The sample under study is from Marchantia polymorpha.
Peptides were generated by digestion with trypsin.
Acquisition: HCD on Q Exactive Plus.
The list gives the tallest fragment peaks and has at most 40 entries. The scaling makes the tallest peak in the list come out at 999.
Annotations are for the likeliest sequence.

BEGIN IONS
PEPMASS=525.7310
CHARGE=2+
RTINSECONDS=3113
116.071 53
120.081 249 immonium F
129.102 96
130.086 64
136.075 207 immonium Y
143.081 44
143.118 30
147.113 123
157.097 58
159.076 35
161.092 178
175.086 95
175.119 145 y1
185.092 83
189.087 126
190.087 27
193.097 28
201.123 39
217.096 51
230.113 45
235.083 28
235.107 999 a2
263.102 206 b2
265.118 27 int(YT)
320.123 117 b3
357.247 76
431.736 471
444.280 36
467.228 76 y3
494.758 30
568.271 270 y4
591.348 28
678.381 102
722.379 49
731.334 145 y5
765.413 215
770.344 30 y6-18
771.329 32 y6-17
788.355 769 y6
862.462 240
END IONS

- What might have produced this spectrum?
    DFGYTYER (0.99)
Probably co-isolated: TSPSSFSPLK, charge 2, m/z 525.78; its peaks: y1 147.113, b2 189.087, y3 357.247, y4 444.280, y5 591.348, y6 678.381, y7 765.413, y8 862.462